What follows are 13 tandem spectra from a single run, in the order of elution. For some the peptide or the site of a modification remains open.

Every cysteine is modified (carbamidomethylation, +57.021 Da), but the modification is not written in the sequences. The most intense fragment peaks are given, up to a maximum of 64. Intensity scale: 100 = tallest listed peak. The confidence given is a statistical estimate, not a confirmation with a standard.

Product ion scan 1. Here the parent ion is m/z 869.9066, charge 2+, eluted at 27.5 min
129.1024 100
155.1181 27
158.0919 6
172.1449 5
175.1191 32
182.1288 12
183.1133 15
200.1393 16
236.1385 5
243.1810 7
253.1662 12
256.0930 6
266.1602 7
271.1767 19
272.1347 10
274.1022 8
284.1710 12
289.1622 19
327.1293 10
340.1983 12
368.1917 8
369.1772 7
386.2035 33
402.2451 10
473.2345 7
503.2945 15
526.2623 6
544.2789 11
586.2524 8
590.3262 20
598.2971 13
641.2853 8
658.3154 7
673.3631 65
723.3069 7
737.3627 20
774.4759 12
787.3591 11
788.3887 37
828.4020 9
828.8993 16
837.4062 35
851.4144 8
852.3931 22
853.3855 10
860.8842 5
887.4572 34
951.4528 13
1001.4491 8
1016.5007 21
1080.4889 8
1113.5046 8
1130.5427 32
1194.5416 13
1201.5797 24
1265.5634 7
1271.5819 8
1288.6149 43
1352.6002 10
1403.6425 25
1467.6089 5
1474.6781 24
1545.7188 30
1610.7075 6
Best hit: KAADSANEVDM(+15.99)STINR with an M+1 precursor (0.99)
Precursor neutral mass: 1737.799 Da (M+1 peak)
Order taken from the database: K1-A2
Fragment ions:
673.36 → y6-CH4SO
1288.61 → y12-CH4SO
788.39 → y7-CH4SO
837.41 → parent-CH4SO++
887.46 → y8-CH4SO
386.20 → b4
175.12 → y1
1130.54 → y10-CH4SO
1545.72 → y15-CH4SO
1403.64 → y13-CH4SO
1201.58 → y11-CH4SO
1474.68 → y14-CH4SO
852.39 → y7
1016.50 → y9-CH4SO
737.36 → y6
590.33 → y5
271.18 → b3
289.16 → y2
200.14 → b2
503.29 → y4
183.11 → b2-NH3
1194.54 → y10
951.45 → y8
182.13 → b2-H2O
253.17 → b3-H2O
544.28 → b6
787.36 → b8
402.25 → y3
272.13 → y2-NH3
1352.60 → y12
274.10 → int ADS
368.19 → b4-H2O
641.29 → b7-NH3
1080.49 → y9
1001.45 → b10
243.18 → a3
473.23 → b5
1265.56 → y11
369.18 → b4-NH3
658.32 → b7
158.09 → y1-NH3
256.09 → int ADS-H2O
526.26 → b6-H2O
172.14 → a2
860.88 → parent-NH3++

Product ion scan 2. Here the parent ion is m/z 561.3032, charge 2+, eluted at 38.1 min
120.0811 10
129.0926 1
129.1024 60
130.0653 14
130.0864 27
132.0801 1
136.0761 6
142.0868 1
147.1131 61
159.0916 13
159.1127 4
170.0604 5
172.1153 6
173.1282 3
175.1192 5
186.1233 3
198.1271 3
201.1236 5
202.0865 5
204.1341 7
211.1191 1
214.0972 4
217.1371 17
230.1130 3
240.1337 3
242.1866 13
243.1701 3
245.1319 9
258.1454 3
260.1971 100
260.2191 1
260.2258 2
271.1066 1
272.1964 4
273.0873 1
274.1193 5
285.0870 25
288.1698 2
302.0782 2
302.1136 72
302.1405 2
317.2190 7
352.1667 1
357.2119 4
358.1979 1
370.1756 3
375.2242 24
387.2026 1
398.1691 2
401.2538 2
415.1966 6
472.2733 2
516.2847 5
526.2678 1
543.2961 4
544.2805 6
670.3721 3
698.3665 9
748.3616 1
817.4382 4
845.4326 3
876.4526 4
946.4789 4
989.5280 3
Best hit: MLARPEFEK with an M+1 precursor (0.90)
Precursor neutral mass: 1120.592 Da (M+1 peak)
Order taken from the database: M1-L2, A3-R4, P5-E6
Fragment ions:
147.11 → y1
129.10 → y1-H2O
130.09 → y1-NH3
217.14 → a2
120.08 → imm(F)
698.37 → b6
245.13 → b2
876.45 → y7
817.44 → a7
845.43 → b7
258.15 → y2-H2O
670.37 → a6
472.27 → b4
288.17 → a3

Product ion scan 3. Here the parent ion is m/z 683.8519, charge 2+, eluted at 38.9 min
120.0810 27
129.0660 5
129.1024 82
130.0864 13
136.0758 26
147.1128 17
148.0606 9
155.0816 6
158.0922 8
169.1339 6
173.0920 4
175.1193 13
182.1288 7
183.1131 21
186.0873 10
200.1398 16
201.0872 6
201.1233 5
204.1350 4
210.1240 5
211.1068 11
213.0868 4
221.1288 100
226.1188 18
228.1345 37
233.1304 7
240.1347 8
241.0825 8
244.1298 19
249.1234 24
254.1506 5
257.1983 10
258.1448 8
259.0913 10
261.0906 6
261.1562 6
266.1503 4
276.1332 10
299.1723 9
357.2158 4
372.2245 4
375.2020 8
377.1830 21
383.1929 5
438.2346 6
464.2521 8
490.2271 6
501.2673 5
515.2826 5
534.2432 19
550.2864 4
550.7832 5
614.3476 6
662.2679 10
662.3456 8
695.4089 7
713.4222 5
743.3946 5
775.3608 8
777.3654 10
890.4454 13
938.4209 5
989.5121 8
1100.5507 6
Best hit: TFQVLDKKEEE with an M+1 precursor (0.99)
Precursor neutral mass: 1365.689 Da (M+1 peak)
Order taken from the database: T1-F2, K8-E10
Fragment ions:
221.13 → a2
120.08 → imm(F)
249.12 → b2
377.18 → b3
534.24 → y4
890.45 → y7
259.09 → y2-H2O
777.37 → y6
148.06 → y1
989.51 → y8
375.20 → int FQV
662.35 → y5
1100.55 → y9-NH3
550.78 → y9-NH3++
515.28 → int KKEE
501.27 → int DKKE
550.29 → y9-H2O++
372.22 → int DKK
357.22 → int LDK

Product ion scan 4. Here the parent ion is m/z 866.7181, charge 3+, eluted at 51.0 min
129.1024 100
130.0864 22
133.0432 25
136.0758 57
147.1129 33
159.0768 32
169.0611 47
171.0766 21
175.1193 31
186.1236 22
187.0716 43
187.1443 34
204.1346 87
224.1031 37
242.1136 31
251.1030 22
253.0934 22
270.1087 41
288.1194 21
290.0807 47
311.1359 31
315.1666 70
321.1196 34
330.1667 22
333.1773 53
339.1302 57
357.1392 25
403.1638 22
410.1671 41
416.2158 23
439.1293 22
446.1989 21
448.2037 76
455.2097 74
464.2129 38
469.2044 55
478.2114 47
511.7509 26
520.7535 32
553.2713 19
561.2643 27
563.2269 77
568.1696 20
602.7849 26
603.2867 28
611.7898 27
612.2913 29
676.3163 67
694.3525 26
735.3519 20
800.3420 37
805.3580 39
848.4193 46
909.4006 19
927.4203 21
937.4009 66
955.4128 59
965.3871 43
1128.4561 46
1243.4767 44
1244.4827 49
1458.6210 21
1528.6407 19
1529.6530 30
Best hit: EGTSAEKDHIATIDYCELDDEGK with an M+2 precursor (0.99)
Precursor neutral mass: 2597.132 Da (M+2 peak)
Order taken from the database: E1-G2, S4-H9, A11-I13
Fragment ions:
129.10 → y1-H2O
204.13 → y2
563.23 → y5
448.20 → y4
315.17 → y3-H2O
676.32 → y6
937.40 → b9-H2O
955.41 → b9
136.08 → imm(Y)
469.20 → b9-H2O++
333.18 → y3
1244.48 → y10 isotope
169.06 → b2-H2O
478.21 → b9++
290.08 → int CE
1128.46 → y9
1243.48 → y10
965.39 → y8
187.07 → b2
270.11 → b3-H2O
805.36 → y7
800.34 → b8-H2O
147.11 → y1
159.08 → a2
1529.65 → y13 isotope
612.29 → b12-H2O++ isotope
561.26 → b11-H2O++
611.79 → b12-H2O++
133.04 → imm(C(cam))
357.14 → b4-H2O
416.22 → int SAEK
253.09 → int DH
330.17 → int TID
403.16 → int CEL
439.13 → int DYC
186.12 → y2-H2O
130.09 → y1-NH3
288.12 → b3
927.42 → a9
568.17 → int DYCE
1528.64 → y13

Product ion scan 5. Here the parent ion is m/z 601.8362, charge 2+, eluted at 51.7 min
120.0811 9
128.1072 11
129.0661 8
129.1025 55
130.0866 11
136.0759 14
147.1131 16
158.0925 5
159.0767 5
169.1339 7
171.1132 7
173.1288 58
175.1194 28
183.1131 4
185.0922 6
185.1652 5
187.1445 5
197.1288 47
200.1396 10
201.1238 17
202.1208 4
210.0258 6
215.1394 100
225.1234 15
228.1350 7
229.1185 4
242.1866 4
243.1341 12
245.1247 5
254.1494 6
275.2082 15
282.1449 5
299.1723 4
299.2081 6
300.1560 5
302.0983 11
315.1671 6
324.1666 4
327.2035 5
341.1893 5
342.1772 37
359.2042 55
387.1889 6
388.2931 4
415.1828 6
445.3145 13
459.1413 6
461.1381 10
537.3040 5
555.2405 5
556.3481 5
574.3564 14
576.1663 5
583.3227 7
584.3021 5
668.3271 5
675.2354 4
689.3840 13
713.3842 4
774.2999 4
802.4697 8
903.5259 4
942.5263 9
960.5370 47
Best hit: (+42.01)-SIGTIDEGLKK (0.80)
Precursor neutral mass: 1201.658 Da
Fragment ions:
215.14 → a2
129.10 → y1-H2O
960.54 → y9
147.11 → y1
225.12 → b2-H2O
275.21 → y2
574.36 → y5
445.31 → y4
689.38 → y6
243.13 → b2
130.09 → y1-NH3
302.10 → int DEG
942.53 → y9-H2O
802.47 → y7
299.21 → int GLK
415.18 → int IDEG
387.19 → int GTID
556.35 → y5-H2O
282.14 → b3-H2O
300.16 → b3
388.29 → y3

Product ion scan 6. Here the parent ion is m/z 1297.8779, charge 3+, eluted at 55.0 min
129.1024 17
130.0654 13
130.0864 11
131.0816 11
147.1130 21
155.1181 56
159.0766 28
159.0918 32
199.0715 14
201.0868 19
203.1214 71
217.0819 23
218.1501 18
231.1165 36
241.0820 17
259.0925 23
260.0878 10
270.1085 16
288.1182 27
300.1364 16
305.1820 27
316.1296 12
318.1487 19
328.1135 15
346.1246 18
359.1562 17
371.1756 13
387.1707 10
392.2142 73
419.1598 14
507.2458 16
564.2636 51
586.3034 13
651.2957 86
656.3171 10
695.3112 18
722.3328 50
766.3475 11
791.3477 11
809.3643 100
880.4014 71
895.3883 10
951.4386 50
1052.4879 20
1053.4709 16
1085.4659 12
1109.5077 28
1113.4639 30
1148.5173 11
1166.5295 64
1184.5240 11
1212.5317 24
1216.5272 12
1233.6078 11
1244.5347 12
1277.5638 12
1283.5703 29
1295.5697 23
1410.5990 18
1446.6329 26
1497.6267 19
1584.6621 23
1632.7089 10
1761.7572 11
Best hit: VMSAEASDGAGHVAYWEASEEESSDEGGTAASASGDSSAK with an M+1 precursor (0.99)
Precursor neutral mass: 3890.612 Da (M+1 peak)
Order taken from the database: V1-M2, A4-H12, A18-E22
Fragment ions:
809.36 → y9
651.30 → y7
392.21 → y4
203.12 → a2
880.40 → y10
1166.53 → y14
564.26 → y6
722.33 → y8
951.44 → y11
231.12 → b2
159.09 → imm(W)
1113.46 → b12
1283.57 → b14
1109.51 → y13
159.08 → int SA
288.12 → int SAE
305.18 → y3
1446.63 → b15
1212.53 → b13
259.09 → int EE
1584.66 → y18
1295.57 → y15
217.08 → int SE
147.11 → y1
1052.49 → y12
318.15 → b3
1497.63 → y17
201.09 → int AE
346.12 → int SEE
1410.60 → y16
218.15 → y2
241.08 → int EE-H2O
129.10 → y1-H2O
359.16 → int SAEA
507.25 → y5
270.11 → int SAE-H2O
300.14 → b3-H2O
328.11 → int SEE-H2O
419.16 → int MSAE
199.07 → int SE-H2O
371.18 → b4-H2O
316.13 → int WE
1277.56 → y15-H2O
1085.47 → a12
1761.76 → b17
130.09 → y1-NH3
791.35 → y9-H2O
1148.52 → y14-H2O
131.08 → int SA-CO
260.09 → int SDG
1632.71 → b16

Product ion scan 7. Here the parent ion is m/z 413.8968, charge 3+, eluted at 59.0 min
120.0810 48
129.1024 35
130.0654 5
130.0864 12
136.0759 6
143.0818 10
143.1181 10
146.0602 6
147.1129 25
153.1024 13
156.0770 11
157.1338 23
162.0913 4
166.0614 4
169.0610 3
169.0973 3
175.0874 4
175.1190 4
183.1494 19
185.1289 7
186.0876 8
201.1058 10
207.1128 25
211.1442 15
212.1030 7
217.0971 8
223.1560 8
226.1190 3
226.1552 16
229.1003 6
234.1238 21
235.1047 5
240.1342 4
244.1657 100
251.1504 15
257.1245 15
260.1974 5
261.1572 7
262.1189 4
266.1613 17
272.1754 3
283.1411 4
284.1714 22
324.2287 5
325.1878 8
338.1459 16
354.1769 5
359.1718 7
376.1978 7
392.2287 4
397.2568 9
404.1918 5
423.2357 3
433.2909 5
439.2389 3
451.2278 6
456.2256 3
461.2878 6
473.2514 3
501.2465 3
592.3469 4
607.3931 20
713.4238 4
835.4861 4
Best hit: AANFPMPIIHK with an M+1 precursor (0.99)
Precursor neutral mass: 1238.669 Da (M+1 peak)
Order taken from the database: P7-I8
Fragment ions:
120.08 → imm(F)
129.10 → y1-H2O
147.11 → y1
284.17 → y2
607.39 → y5
266.16 → y2-H2O
257.12 → b3
130.09 → y1-NH3
143.08 → b2
397.26 → y3
359.17 → int NFP
376.20 → a4
461.29 → int PIIH
324.23 → int PII
404.19 → b4
835.49 → y7
473.25 → a5
501.25 → b5
439.24 → int PMPI

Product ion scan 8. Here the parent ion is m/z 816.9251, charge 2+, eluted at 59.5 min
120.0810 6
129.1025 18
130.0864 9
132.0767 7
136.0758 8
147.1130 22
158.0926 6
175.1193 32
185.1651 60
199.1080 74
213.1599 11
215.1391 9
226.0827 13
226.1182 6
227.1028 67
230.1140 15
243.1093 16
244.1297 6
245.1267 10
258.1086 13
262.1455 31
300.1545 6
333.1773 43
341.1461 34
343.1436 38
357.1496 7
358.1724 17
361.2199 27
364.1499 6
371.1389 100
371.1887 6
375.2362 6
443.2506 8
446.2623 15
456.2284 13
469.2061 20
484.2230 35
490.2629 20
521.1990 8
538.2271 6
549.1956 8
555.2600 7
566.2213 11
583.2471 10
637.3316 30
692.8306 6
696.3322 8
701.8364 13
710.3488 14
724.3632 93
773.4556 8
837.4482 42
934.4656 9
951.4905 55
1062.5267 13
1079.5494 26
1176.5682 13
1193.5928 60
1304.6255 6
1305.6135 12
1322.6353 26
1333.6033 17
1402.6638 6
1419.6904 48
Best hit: VIPENQNLSFEVSR with an M+1 precursor (0.99)
Precursor neutral mass: 1631.836 Da (M+1 peak)
Order taken from the database: V1-I2, V12-S13
Fragment ions:
724.36 → y6
199.11 → int PE-CO
227.10 → int PE
185.17 → a2
1193.59 → y10
951.49 → y8
1419.69 → y12
837.45 → y7
341.15 → int PEN
175.12 → y1
637.33 → y5
361.22 → y3
1322.64 → y11
1079.55 → y9
490.26 → y4
469.21 → int PENQ
243.11 → int NQ
710.35 → y12++
1176.57 → y10-NH3
701.84 → y12-NH3++
1062.53 → y9-NH3
1305.61 → y11-NH3
213.16 → b2
583.25 → int PENQN
245.13 → y2-NH3
934.47 → y8-NH3
696.33 → int PENQNL
357.15 → int NQN
120.08 → imm(F)
1402.66 → y12-NH3
1304.63 → y11-H2O
364.15 → int SFE
158.09 → y1-NH3

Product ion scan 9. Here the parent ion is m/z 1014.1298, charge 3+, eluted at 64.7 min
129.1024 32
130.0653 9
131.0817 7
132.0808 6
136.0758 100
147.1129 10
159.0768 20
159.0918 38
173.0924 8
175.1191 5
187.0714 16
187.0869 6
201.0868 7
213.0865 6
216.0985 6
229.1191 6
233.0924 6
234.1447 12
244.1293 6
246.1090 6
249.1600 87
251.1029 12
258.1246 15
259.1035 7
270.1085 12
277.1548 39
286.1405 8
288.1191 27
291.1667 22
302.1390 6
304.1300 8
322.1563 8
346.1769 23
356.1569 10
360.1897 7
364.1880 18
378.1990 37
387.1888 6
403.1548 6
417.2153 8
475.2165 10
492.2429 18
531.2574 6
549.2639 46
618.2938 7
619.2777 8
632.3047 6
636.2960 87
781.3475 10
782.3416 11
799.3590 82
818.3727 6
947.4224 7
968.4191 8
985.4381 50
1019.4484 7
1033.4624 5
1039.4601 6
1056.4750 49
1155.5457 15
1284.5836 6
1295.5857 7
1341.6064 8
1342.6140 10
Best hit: LYSASGATDKWDTAETGEVAWYSGNSGSK with an M+2 precursor (0.99)
Precursor neutral mass: 3039.368 Da (M+2 peak)
Order taken from the database: L1-Y2, A4-D12, T13-T16
Fragment ions:
136.08 → imm(Y)
249.16 → a2
636.30 → y7
799.36 → y8
985.44 → y9
1056.48 → y10
549.26 → y6
277.15 → b2
159.09 → imm(W)
378.20 → y4
129.10 → y1-H2O
288.12 → int ATD
346.18 → b3-H2O
291.17 → y3
159.08 → int SA
364.19 → b3
492.24 → y5
187.07 → int GE
1155.55 → y11
258.12 → int AW
251.10 → int YS
234.14 → y2
270.11 → int ATD-H2O
475.22 → y5-NH3
781.35 → y8-H2O
1342.61 → y13 isotope
147.11 → y1
968.42 → y9-NH3
286.14 → int GEV
1341.61 → y13
173.09 → int AT
417.22 → b4-H2O
1295.59 → b12
201.09 → int AE
259.10 → int SGN
131.08 → int SA-CO
360.19 → y4-H2O
387.19 → int TGEV
632.30 → b7-H2O
244.13 → int DK
531.26 → y6-H2O
246.11 → int SAS
229.12 → int EV
216.10 → int ASG
1284.58 → y12
233.09 → int YS-H2O

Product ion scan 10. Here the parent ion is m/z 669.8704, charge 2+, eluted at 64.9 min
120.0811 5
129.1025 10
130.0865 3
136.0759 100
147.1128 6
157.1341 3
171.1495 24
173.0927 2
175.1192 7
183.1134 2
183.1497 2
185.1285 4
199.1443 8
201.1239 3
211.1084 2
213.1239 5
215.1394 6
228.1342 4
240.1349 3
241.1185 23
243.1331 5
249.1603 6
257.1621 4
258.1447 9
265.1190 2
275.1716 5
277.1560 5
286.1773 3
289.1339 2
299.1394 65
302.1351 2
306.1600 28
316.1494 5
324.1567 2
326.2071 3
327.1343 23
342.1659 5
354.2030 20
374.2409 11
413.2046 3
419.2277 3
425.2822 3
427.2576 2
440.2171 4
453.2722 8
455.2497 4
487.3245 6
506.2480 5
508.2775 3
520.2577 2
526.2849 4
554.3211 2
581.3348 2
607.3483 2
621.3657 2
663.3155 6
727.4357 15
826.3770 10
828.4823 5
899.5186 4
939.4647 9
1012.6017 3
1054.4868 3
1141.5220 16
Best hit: YYLATPE(+14.02)IVQK (0.90)
Precursor mass error: +2.3 ppm
Precursor neutral mass: 1337.726 Da
Order taken from the database: P6-E7
Fragment ions:
136.08 → imm(Y)
299.14 → a2
241.12 → int PE(+14.02)
327.13 → b2
354.20 → int PE(+14.02)I
727.44 → y6
374.24 → y3
129.10 → y1-H2O
258.14 → y2-NH3
453.27 → int PE(+14.02)IV
147.11 → y1
249.16 → int YL-CO
487.32 → y4
277.16 → int YL
275.17 → y2
342.17 → int TPE(+14.02)
828.48 → y7
213.12 → int PE(+14.02)-CO
257.16 → y2-H2O
185.13 → int LA
228.13 → int VQ
899.52 → y8
455.25 → int TPE(+14.02)I
440.22 → b3
1012.60 → y9
130.09 → y1-NH3
413.20 → int ATPE(+14.02)
286.18 → int LAT
157.13 → int LA-CO
324.16 → int TPE(+14.02)-H2O
173.09 → int AT

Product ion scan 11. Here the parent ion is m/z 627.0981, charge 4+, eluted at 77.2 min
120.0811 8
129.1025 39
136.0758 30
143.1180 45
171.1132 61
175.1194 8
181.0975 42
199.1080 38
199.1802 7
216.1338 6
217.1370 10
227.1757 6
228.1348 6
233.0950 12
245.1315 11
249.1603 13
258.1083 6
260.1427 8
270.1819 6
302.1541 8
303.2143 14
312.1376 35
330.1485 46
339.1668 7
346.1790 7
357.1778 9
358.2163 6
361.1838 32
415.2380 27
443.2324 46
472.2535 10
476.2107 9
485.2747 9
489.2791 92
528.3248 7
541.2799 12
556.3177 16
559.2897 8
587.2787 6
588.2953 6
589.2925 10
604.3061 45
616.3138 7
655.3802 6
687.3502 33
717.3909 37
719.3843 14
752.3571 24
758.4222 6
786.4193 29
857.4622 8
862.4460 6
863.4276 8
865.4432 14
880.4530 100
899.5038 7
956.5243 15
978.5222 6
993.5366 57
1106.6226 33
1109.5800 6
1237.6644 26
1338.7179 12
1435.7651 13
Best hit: VAMKEQVLGLPTMLIYIDGERK with an M+1 precursor (0.99)
Precursor neutral mass: 2504.363 Da (M+1 peak)
Order taken from the database: V1-A2, K4-E5, G19-E20, R21-K22
Fragment ions:
880.45 → y7
489.28 → y4
171.11 → b2
993.54 → y8
330.15 → int PTM
443.23 → int LPTM
143.12 → a2
604.31 → y5
181.10 → int PT-H2O
129.10 → y1-H2O
199.11 → int PT
717.39 → y6
312.14 → int PTM-H2O
1106.62 → y9
687.35 → b6
136.08 → imm(Y)
786.42 → b7
1237.66 → y10
556.32 → int PTMLI
956.52 → b9
719.38 → int PTMLIY
303.21 → y2
1435.77 → y12
541.28 → b5-H2O
1338.72 → y11
233.10 → int TM
245.13 → int ML
217.14 → int ML-CO
472.25 → y4-NH3
485.27 → int KEQV
357.18 → int EQV
559.29 → b5
302.15 → b3
260.14 → int MK
863.43 → y7-NH3
899.50 → b8
346.18 → int TML
339.17 → int EQV-H2O
199.18 → int LI-CO
587.28 → y5-NH3
862.45 → y7-H2O
358.22 → int MLI
258.11 → int EQ
758.42 → a7
270.18 → int VLG
227.18 → int LI
228.13 → int QV

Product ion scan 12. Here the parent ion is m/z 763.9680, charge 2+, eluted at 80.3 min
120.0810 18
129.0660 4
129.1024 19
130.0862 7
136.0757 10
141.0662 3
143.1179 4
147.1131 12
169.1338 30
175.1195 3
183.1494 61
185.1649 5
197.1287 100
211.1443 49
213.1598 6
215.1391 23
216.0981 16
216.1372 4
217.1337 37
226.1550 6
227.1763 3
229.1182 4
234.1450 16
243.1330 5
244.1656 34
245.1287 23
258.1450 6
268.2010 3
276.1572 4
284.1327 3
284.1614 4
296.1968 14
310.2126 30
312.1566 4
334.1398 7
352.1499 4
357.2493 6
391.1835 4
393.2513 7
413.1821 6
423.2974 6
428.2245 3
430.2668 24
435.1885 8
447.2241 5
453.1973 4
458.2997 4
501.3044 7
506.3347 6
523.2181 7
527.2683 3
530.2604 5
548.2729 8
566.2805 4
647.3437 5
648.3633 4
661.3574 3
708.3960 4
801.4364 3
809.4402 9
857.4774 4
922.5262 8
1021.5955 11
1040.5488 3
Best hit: (+26.02)-LGVPIVITSYTLPK (0.90)
Precursor mass error: +6.2 ppm
Precursor neutral mass: 1525.921 Da
Order taken from the database: L1-G2, S9-Y10
Fragment ions:
197.13 → b2
244.17 → y2
310.21 → int VPI
169.13 → a2
129.10 → y1-H2O
296.20 → b3
147.11 → y1
1021.60 → y9
136.08 → imm(Y)
809.44 → y7
922.53 → y8
130.09 → y1-NH3
334.14 → int TSY-H2O
393.25 → b4
423.30 → int PIVI
506.33 → b5
226.16 → y2-H2O
357.25 → y3
453.20 → int TSYT
708.40 → y6
352.15 → int TSY
458.30 → y4
268.20 → a3

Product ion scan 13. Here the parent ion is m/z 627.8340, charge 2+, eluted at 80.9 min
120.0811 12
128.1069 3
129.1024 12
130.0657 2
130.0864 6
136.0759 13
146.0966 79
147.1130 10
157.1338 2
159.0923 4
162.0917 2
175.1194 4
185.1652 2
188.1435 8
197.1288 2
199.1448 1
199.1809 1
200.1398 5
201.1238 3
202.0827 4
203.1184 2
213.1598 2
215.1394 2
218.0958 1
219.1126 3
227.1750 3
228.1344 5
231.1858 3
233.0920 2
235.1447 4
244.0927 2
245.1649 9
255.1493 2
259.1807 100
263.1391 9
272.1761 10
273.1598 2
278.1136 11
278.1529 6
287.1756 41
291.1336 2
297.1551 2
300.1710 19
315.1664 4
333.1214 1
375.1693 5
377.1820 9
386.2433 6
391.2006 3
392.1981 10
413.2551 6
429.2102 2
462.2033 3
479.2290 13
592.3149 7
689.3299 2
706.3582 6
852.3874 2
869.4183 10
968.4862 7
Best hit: (+26.02)-LFVYNLSNMK (0.85)
Precursor mass error: +4.5 ppm
Precursor neutral mass: 1253.653 Da
Order taken from the database: L1-F2
Fragment ions:
259.18 → a2
287.18 → b2
479.23 → y4
136.08 → imm(Y)
129.10 → y1-H2O
120.08 → imm(F)
278.11 → int YN
869.42 → y7
147.11 → y1
392.20 → y3
263.14 → int VY
377.18 → int VYN
592.31 → y5
968.49 → y8
278.15 → y2
130.09 → y1-NH3
386.24 → b3
706.36 → y6
228.13 → int NL
200.14 → int NL-CO
375.17 → y3-NH3
315.17 → int NLS
202.08 → int SN
235.14 → int VY-CO
462.20 → y4-NH3
391.20 → int YNL
201.12 → int LS
297.16 → int NLS-H2O
429.21 → int NLSN
852.39 → y7-NH3
689.33 → y6-NH3
333.12 → int SNM

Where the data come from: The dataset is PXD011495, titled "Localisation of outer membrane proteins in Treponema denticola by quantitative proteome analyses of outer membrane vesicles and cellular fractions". Taxon: Treponema denticola ATCC 35405. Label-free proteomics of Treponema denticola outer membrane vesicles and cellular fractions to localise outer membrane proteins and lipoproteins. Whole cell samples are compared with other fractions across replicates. Sample details: strain: ATCC 35405. For digestion, trypsin was used. MS instrument: Q Exactive | fragmentation: HCD.